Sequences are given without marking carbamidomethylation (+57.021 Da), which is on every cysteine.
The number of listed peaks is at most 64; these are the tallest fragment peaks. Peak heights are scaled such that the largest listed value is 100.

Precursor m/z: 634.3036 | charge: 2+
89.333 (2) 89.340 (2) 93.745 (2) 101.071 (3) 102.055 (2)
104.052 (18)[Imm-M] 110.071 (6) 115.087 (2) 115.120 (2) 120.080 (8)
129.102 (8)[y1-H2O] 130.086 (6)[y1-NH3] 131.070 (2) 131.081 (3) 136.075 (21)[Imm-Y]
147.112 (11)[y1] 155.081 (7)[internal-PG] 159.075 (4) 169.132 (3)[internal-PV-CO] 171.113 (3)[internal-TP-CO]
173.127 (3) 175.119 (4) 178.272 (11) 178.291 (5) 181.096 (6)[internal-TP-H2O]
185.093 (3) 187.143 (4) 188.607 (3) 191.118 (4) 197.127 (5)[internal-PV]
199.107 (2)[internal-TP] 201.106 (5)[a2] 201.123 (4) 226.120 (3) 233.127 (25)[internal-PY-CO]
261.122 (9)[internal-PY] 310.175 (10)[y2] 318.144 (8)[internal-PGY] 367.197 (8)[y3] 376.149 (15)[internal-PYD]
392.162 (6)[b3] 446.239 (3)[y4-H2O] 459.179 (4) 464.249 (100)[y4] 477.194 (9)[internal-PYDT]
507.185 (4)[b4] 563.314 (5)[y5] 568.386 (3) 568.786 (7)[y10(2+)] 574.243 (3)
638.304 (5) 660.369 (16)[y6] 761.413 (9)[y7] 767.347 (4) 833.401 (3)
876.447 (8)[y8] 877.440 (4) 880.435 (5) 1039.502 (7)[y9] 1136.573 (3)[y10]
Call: MPYDTPVPGYK
Chance of being right: 99%
Molecular formula: C59H86N12O17S
Error: -2.2 ppm
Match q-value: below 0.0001
From protein: Glycogen phosphorylase, brain form (PYGB, P11216)
Residues: 225-235
Protein's organism: Homo sapiens
Precursor neutral mass: 1266.593 Da
Cleavage: one end was not made by the enzyme

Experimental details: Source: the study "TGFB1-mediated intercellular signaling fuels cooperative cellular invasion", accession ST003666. The origin of the sample is Homo sapiens. Conditioned media from leader and follower cultures; label-free LC-MS/MS proteomics on Orbitrap Fusion Lumos, searched against human UniProtKB/Swiss-Prot. Conditions of this sample: material: conditioned medium; strain: leader subpopulation. Protein cleavage by trypsin. Fragmentation was carried out by HCD, with Thermo Orbitrap Fusion Lumos Tribrid as the instrument.